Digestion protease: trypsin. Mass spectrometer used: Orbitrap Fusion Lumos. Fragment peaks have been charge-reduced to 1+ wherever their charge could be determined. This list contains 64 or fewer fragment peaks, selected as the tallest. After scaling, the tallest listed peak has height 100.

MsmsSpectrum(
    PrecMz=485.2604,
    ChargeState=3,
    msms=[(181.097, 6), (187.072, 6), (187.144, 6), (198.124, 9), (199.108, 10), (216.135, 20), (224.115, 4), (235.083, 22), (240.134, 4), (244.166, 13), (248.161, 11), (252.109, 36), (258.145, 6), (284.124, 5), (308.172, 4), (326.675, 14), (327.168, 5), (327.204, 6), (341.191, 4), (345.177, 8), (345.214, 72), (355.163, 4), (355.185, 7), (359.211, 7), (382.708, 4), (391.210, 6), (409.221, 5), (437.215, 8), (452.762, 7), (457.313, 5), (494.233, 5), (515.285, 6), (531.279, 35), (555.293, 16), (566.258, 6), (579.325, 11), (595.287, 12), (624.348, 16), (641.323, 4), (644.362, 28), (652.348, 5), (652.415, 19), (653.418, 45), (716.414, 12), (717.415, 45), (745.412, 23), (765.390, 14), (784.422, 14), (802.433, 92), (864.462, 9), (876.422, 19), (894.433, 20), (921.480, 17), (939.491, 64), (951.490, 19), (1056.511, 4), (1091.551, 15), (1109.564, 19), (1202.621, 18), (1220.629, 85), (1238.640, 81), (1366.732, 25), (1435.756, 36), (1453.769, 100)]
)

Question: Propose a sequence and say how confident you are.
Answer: SKEGLHGTLGEPTK (99%)

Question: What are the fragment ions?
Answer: {"precursor": 1453.77, "y8": 802.43, "y12-H2O": 1220.63, "y12": 1238.64, "y3": 345.21, "y9": 939.49, "y5": 531.28, "y6": 644.36, "y13": 1366.73, "y7": 745.41, "b2": 216.14, "b11": 1109.56, "y9-H2O": 921.48, "a6": 624.35, "b11-H2O": 1091.55, "b6^2+": 326.68, "y8-H2O": 784.42, "y2": 248.16, "b2-NH3": 199.11, "b2-H2O": 198.12, "b3": 345.18, "EGLH internal": 437.22, "b7^2+": 355.19, "b5": 515.29, "b5^2+": 258.15, "y3-H2O": 327.20, "EG internal": 187.07, "b3-H2O": 327.17, "b6": 652.35, "GEP internal": 284.12, "LHGT internal": 409.22, "GLH internal": 308.17}

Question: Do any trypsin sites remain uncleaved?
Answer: Missed sites: 1, after K2.

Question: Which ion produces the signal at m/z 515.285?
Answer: The peak at m/z 515.285 belongs to b5, i.e. the first 5 residues (SKEGL), charge 1+.

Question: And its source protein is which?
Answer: Aminopeptidase Y (APE3, P37302), residues 239 to 252.

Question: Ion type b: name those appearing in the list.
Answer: b2, b3, b5, b6, b7 and b11.